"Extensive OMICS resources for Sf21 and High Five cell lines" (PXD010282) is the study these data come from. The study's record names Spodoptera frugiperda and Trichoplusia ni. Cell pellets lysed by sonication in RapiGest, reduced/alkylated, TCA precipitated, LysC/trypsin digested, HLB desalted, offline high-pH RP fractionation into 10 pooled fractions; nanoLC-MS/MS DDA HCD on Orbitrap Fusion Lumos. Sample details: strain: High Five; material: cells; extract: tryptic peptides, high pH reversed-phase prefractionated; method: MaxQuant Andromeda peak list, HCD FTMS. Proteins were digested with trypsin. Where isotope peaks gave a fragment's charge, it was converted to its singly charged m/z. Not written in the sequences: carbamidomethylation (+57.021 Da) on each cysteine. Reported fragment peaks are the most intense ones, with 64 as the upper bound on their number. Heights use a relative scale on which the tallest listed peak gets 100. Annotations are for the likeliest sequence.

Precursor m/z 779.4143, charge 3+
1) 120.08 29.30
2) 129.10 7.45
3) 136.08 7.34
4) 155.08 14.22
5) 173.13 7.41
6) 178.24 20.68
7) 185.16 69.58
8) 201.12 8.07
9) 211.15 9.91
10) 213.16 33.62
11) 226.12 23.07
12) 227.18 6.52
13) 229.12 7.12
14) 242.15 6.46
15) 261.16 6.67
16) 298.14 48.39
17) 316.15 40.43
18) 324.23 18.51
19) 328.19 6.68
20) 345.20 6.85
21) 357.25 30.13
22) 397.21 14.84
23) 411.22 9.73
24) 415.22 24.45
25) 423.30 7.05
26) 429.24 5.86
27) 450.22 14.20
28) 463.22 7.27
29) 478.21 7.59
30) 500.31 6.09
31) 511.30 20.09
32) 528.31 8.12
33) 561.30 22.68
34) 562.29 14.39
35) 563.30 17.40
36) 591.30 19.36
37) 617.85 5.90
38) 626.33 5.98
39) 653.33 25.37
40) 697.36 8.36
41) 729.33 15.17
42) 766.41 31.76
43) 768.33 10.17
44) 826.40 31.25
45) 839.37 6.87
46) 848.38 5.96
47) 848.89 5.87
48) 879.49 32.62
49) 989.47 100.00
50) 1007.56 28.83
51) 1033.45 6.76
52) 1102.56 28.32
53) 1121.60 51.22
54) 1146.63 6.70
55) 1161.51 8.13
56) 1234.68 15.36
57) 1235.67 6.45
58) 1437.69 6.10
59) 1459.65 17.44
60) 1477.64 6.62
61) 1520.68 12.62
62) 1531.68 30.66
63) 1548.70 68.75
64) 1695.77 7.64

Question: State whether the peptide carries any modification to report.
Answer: No.

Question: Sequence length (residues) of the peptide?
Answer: Residues: 20.

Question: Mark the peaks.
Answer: y2 at 261.16 | y4 at 511.30 | y5 at 626.33 | y6 at 697.36 | y7 at 826.40 | y8 at 989.47 | y9 at 1102.56 | b6 at 653.33 | b7 at 766.41 | b8 at 879.49 | b9 at 1007.56 | b10 at 1121.60 | b10^2 at 561.30 | b11 at 1234.68 | b11^2 at 617.85 | y1-H2O at 129.10 | imm(Y) at 136.08

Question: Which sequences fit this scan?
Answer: VDSTHLLLQNLLYEADHLNK (near certain)

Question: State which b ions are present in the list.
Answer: b6, b7, b8, b9, b10 and b11.

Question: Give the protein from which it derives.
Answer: SFRICE_005808 (LOC118268758, A0A2H1VWJ8, Spodoptera frugiperda), residues 122 to 141; the same sequence is also encoded elsewhere (other genes: 1).